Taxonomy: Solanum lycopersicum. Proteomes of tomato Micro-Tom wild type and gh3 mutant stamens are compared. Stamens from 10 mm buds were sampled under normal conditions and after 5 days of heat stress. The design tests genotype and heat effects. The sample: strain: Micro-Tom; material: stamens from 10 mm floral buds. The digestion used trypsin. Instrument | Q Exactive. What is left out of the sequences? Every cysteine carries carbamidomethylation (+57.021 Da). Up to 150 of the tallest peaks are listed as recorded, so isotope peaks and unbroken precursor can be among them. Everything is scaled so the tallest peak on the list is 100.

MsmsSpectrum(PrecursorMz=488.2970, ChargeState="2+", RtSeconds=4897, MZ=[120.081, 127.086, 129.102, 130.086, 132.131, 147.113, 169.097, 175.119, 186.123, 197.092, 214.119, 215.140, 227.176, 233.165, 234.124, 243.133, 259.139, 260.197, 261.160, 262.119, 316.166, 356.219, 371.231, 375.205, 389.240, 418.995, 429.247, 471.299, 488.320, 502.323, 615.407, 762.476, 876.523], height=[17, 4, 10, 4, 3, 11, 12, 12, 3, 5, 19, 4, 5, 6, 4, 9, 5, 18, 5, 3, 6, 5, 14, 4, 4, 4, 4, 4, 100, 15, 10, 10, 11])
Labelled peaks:
immonium F	120.081
y1-H2O+	129.102
y1-NH3+	130.086
y1+	147.113
a2+	186.123
b2-NH3+	197.092
b2+	214.119
int(LE-CO)	215.140
int(LL)	227.176
int(FL-CO)	233.165
int(NF-CO)	234.124
int(LE)	243.133
y2+	260.197
int(FL)	261.160
int(NF)	262.119
int(LLE)	356.219
y3-H2O+	371.231
int(NFL)	375.205
y3+	389.240
y4+	502.323
y5+	615.407
y6+	762.476
y7+	876.523
Proposed peptides: {"VNFLLEIK": 0.99}
Formula: C47H78N10O12; Precursor error: -0.6 ppm; Share of listed intensity explained: 56%; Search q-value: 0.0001; From protein: Uncharacterized protein (A0A3Q7J162); Taxon: Solanum lycopersicum; Neutral mass: 974.579 Da; Order not fixed by the main ion series: none